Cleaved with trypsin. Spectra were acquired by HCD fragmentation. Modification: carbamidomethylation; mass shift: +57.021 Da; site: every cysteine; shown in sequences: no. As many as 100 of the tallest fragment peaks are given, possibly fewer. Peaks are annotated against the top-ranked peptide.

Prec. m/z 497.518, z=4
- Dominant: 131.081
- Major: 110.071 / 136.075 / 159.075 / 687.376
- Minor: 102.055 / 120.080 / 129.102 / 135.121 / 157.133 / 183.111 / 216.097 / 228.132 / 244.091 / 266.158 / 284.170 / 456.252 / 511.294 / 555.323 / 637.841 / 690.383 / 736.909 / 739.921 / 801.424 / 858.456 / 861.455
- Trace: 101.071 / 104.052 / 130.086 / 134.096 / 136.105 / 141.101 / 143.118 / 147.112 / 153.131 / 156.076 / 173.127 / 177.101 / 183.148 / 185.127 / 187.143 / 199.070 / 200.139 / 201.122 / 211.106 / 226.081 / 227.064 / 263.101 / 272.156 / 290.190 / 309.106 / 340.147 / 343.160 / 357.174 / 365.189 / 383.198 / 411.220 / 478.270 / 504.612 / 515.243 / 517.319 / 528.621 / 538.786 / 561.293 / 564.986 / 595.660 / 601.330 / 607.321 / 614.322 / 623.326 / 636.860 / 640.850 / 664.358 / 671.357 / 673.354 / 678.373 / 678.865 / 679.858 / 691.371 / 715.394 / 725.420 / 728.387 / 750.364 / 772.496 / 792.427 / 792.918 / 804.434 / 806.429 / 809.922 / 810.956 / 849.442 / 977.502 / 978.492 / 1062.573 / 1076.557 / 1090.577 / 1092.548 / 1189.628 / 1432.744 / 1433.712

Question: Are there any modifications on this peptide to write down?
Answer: No, nothing to report.

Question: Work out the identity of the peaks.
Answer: 147.112 = y1; 284.170 = y2; 511.294 = y4; 725.420 = y6; 637.841 = y10++; 687.376 = y11++; 736.909 = y12++; 801.424 = y13++; 858.456 = y14++; 159.075 = b2; 272.156 = b3; 515.243 = b5; 129.102 = y1-H2O; 130.086 = y1-NH3; 266.158 = y2-H2O; 678.373 = y11-H2O++; 678.865 = y11-NH3++; 792.427 = y13-H2O++; 792.918 = y13-NH3++; 849.442 = y14-H2O++; 131.081 = a2; 157.133 = internal AI-CO; 173.127 = internal VT-CO; 183.111 = internal VT-H2O; 185.127 = internal AI; 200.139 = internal IN-CO; 201.122 = internal VT; 216.097 = internal NE-CO; 226.081 = internal NE-H2O; 228.132 = internal IN; 244.091 = internal NE; 343.160 = internal NEV; 357.174 = internal INE; 365.189 = internal NIH; 102.055 = imm(E); 110.071 = imm(H); 136.075 = imm(Y)

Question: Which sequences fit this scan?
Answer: SAINEVVTREYTINIHK
Confidence: 0.99
Competing matches: none

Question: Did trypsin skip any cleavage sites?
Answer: 1: after R9.

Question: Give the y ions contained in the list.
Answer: y1, y2, y4, y6, y10, y11, y12, y13 and y14.